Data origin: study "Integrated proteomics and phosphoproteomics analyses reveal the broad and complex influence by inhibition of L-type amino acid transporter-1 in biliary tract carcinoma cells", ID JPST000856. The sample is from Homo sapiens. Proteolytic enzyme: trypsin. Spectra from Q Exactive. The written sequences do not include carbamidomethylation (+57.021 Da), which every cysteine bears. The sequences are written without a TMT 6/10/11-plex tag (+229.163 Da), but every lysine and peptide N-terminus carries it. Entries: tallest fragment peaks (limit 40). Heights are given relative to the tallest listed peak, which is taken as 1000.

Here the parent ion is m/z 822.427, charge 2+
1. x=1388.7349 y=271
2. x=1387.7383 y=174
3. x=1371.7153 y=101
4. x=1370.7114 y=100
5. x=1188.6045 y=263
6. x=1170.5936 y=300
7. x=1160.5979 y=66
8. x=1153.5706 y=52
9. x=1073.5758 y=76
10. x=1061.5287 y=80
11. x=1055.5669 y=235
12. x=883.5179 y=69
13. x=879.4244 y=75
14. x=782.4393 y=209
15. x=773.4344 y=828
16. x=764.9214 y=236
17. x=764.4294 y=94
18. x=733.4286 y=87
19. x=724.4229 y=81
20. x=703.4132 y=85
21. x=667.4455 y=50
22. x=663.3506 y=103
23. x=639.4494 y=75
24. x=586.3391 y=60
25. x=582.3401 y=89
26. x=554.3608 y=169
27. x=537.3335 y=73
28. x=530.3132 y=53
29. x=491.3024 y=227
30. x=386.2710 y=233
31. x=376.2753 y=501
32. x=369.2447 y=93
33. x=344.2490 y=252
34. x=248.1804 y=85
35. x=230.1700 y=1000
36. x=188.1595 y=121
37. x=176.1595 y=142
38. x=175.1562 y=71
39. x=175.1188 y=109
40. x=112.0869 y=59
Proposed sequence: RVS(ph)ISEGDDK
Confidence in the match: fairly confident
Runners-up: none
Mods: phosphorylation on S3
Theoretical neutral mass: 1642.8333 Da
Matched intensity: 57%
Cleavages seen: 5 of 9
Taxon: Homo sapiens
Neutral mass: 1642.839 Da
Peak assignments: Imm-R-17 (112.0869), whole tag (230.1700), y1 (376.2753), b1 (386.2710), y2 (491.3024), b3-98 (554.3608), y4 (663.3506), b4-98 (667.4455), p-98^2 (773.4344), y6 (879.4244), b6-98 (883.5179), b8-98 (1055.5669), y8-98 (1061.5287), y9-98 (1160.5979), b9-98 (1170.5936)